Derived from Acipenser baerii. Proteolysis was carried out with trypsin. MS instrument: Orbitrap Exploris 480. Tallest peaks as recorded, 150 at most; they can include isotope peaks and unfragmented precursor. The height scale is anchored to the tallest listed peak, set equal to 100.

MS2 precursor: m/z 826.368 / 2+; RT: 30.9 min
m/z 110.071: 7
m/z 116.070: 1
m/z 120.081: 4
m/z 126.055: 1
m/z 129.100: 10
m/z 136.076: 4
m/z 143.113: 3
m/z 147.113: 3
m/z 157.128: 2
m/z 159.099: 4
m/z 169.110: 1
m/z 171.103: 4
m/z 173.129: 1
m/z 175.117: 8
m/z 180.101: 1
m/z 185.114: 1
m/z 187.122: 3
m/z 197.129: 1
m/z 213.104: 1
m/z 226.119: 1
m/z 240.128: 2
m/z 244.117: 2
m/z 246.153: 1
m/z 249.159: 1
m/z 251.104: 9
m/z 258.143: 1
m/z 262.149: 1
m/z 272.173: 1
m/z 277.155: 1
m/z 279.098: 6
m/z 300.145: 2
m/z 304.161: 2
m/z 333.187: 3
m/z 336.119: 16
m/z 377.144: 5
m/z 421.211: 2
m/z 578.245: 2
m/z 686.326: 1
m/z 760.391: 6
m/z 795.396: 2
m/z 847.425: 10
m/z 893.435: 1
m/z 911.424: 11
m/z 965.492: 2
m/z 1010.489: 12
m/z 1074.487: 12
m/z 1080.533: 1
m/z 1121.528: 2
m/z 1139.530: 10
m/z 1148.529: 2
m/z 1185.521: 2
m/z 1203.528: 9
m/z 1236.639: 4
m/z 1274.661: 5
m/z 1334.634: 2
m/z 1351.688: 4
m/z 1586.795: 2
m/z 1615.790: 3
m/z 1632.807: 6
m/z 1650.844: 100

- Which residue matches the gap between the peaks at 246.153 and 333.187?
  Gap: 87.034 | Match: serine (S) | Residue mass: 87.032

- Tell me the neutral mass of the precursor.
  First m/z − 1.00728, then × 2: 1650.721 Da.

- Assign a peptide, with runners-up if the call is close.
  DYGLEYSGTM(+15.99)SVSAR
Confidence in the match: 0.99
Other candidates: none

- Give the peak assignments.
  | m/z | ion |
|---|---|
| 336.119 | b_3 |
| 1010.489 | y_10-CH4SO |
| 1074.487 | y_10 |
| 911.424 | y_9 |
| 1139.530 | y_11-CH4SO |
| 847.425 | y_9-CH4SO |
| 1203.528 | y_11 |
| 251.104 | a_2 |
| 175.117 | y_1 |
| 279.098 | b_2 |
| 760.391 | y_8-CH4SO |
| 136.076 | imm. Y |
| 333.187 | y_3 |
| 1185.521 | y_11-H2O |
| 578.245 | b_5 |
| 246.153 | y_2 |
| 258.143 | internal VSA |

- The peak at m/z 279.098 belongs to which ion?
  The signal at m/z 279.098 corresponds to b_2, namely the first 2 residues (DY), charge 1+.

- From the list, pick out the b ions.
  b2, b3 and b5.

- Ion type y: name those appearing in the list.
  y1, y2, y3, y9, y10 and y11.